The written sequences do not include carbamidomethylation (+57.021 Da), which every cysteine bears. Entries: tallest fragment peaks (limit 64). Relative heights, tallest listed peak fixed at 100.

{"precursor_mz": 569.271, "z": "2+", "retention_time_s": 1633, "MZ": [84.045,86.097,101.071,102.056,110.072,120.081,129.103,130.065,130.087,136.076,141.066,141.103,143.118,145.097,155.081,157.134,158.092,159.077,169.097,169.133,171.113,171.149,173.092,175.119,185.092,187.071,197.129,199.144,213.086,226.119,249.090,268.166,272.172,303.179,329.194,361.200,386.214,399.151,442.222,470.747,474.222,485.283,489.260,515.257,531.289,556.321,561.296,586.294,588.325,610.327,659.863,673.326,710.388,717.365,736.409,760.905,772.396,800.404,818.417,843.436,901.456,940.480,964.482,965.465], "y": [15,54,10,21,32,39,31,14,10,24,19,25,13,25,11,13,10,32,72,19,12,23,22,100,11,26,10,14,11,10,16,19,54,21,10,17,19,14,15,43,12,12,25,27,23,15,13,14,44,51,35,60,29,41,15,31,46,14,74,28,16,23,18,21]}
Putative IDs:
1) ATM[+15.9949]TEVQWR | 0.99
Elemental formula: C48H76N14O16S; Backbone bonds with an ion: 7 of 8; Protein: Pyridoxamine 5'-phosphate oxidase N-terminal domain-containing protein (FRAAL3751, Q0RJB8); Location: 2-10; Order not fixed by the main ion series: A1-T2
Peak labels: 84.05 immonium E-H2O, 101.07 immonium Q, 102.06 immonium E, 145.10 a2+, 155.08 b2-H2O+, 158.09 y1-NH3+, 173.09 b2+, 175.12 y1+, 361.20 y2+, 474.22 y7-H2O++, 489.26 y3+, 588.33 y4+, 717.37 y5+, 800.40 y6-H2O+, 818.42 y6+, 901.46 y7-CH4SO+, 965.47 y7+

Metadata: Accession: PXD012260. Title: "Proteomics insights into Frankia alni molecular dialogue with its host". Species: Frankia alni ACN14a. Sample details: strain: ACN14a. The protein sample was treated with trypsin for digestion. Tandem mass spectra were obtained on Q Exactive.